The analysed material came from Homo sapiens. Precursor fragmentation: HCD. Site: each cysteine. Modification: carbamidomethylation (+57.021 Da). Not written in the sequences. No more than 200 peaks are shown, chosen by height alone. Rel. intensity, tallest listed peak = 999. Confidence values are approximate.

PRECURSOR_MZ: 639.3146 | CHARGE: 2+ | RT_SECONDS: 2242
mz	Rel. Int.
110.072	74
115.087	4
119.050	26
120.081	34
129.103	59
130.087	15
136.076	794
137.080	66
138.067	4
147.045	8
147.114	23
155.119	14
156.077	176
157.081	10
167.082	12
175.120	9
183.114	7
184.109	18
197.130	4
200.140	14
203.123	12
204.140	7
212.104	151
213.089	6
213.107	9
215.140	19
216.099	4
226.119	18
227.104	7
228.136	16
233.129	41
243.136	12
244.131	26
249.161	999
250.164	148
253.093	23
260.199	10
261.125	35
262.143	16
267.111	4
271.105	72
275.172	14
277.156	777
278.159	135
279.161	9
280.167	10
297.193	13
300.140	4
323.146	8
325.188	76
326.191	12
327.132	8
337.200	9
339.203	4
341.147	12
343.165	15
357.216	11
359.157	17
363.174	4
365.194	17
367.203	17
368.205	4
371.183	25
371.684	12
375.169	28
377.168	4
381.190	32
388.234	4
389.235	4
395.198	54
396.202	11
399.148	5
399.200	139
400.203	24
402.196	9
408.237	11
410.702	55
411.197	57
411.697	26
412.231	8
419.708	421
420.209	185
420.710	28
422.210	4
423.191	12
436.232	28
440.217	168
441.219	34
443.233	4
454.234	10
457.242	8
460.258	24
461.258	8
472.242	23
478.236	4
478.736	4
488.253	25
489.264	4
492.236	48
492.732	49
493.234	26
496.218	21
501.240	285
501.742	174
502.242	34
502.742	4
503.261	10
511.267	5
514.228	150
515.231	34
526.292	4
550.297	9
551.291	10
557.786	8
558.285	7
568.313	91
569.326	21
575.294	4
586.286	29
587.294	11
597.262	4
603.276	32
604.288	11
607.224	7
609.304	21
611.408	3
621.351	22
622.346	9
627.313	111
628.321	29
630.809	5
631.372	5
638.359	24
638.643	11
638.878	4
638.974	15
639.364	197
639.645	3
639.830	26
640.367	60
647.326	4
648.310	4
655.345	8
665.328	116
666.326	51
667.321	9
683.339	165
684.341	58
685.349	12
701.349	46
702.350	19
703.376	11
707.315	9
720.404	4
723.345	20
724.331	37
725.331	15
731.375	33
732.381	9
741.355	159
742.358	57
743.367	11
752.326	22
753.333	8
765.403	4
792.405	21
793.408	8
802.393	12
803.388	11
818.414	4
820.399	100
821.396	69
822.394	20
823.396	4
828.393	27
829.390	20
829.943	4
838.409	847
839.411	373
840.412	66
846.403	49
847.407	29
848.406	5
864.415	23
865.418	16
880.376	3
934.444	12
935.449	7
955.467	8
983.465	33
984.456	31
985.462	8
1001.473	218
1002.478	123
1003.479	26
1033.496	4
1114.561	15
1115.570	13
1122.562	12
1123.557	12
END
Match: YLYPNIDKDH - 99%
Molecular formula: C59H84N14O18; Calculated monoisotopic mass: 1276.6088 Da; Explained intensity: 82%; Bond coverage: 9 of 9; Measured neutral mass: 1276.615 Da
Assignments: 156.08: y1 | 271.11: y2 | 399.20: y3 | 514.23: y4 | 627.31: y5 | 741.36: y6 | 371.18: y6 2+ | 838.41: y7 | 419.71: y7 2+ | 1001.47: y8 | 501.24: y8 2+ | 1114.56: y9 | 557.79: y9 2+ | 277.16: b2 | 440.22: b3 | 1122.56: b9 | 138.07: y1-H2O | 253.09: y2-H2O | 381.19: y3-H2O | 496.22: y4-H2O | 609.30: y5-H2O | 723.35: y6-H2O | 724.33: y6-NH3 | 820.40: y7-H2O | 410.70: y7-H2O 2+ | 411.20: y7-NH3 2+ | 983.47: y8-H2O | 984.46: y8-NH3 | 492.24: y8-H2O 2+ | 492.73: y8-NH3 2+ | 422.21: b3-H2O | 249.16: a2 | 184.11: int PN-CO | 200.14: int NI-CO | 212.10: int PN | 228.14: int NI | 233.13: int YP-CO | 244.13: int DK | 261.13: int YP | 325.19: int PNI | 343.17: int NID | 357.22: int IDK | 359.16: int DKD | 375.17: int YPN | 472.24: int IDKD | 488.25: int LYPN | 568.31: int PNIDK | 683.34: int PNIDKD | 110.07: imm H | 136.08: imm Y | 137.08: imm Y iso1 | 157.08: y1 iso1 | 213.11: int PN iso1 | 250.16: a2 iso1 | 278.16: b2 iso1 | 279.16: b2 iso2 | 326.19: int PNI iso1 | 371.68: y6 2+ iso1 | 400.20: y3 iso1 | 411.70: y7-NH3 2+ iso1 | 420.21: y7 2+ iso1 | 420.71: y7 2+ iso2 | 441.22: b3 iso1 | 493.23: y8-NH3 2+ iso1 | 501.74: y8 2+ iso1 | 502.24: y8 2+ iso2 | 502.74: y8 2+ iso3 | 515.23: y4 iso1 | 558.29: y9 2+ iso1 | 628.32: y5 iso1 | 684.34: int PNIDKD iso1 | 685.35: int PNIDKD iso2 | 725.33: y6-NH3 iso1 | 742.36: y6 iso1 | 743.37: y6 iso2 | 821.40: y7-H2O iso1 | 822.39: y7-H2O iso2 | 823.40: y7-H2O iso3 | 839.41: y7 iso1 | 840.41: y7 iso2 | 985.46: y8-NH3 iso1 | 1002.48: y8 iso1 | 1003.48: y8 iso2 | 1115.57: y9 iso1 | 1123.56: b9 iso1